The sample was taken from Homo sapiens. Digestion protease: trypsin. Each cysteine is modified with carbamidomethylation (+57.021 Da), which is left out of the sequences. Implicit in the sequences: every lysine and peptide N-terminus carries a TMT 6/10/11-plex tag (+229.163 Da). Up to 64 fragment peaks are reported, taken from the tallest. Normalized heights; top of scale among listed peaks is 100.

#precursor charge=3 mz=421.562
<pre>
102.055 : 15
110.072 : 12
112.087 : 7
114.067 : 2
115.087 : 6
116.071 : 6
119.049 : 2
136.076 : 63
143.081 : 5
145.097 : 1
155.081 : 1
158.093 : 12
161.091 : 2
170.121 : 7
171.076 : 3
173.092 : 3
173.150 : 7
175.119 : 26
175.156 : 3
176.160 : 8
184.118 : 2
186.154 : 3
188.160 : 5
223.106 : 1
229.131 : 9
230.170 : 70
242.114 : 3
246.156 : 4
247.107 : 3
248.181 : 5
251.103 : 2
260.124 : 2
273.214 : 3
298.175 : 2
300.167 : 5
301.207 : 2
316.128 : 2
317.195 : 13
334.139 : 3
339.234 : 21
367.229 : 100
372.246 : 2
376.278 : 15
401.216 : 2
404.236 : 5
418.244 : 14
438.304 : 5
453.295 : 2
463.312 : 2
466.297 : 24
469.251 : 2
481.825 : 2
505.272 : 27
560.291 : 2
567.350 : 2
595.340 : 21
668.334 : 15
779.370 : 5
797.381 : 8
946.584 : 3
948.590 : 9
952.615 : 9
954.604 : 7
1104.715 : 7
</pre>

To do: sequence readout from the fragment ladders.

The neutral mass is 1261.664 Da for the 3+ precursor at m/z 421.562.

The y series is read from the C-terminus and starts from water plus a proton (19.018):
y1 175.119: +156.101 = R
y2 246.156: +71.037 = A
y3 317.195: +71.039 = A
y4 418.244: +101.049 = T
y5 505.272: +87.028 = S
y6 668.334: +163.062 = Y
y7 797.381: +129.047 = E
What remains between the final y ion and the whole peptide (MH+)? 465.29 = a gap that could be H + V, after taking off the terminal +229.16

b ladder as read from the N-terminus, with a proton (1.007) as the base:
b1 367.229: +366.222 = H with the terminal +229.16
b2 466.297: +99.068 = V
b3 595.340: +129.043 = E

With a calculated mass of 1261.662 Da, HVEYSTAAR is the matched peptide.

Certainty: secure
Marked peaks: 102.055 is imm(E), 110.072 is imm(H), 112.087 is imm(R-NH3), 115.087 is int AA-CO, 136.076 is imm(Y), 143.081 is int AA, 145.097 is int TA-CO, 155.081 is int TA-H2O, 158.093 is y1-NH3, 173.092 is int TA, 175.119 is y1, 184.118 is b1 2+, 223.106 is int YS-CO, 229.131 is y2-NH3, 230.170 is cleaved tag, 242.114 is int STA-H2O, 246.156 is y2, 251.103 is int YS, 260.124 is int STA, 298.175 is b3 2+, 300.167 is y3-NH3, 317.195 is y3, 339.234 is a1, 367.229 is b1, 401.216 is y4-NH3, 418.244 is y4, 438.304 is a2, 466.297 is b2, 505.272 is y5, 567.350 is a3, 595.340 is b3, 668.334 is y6, 779.370 is y7-H2O, 797.381 is y7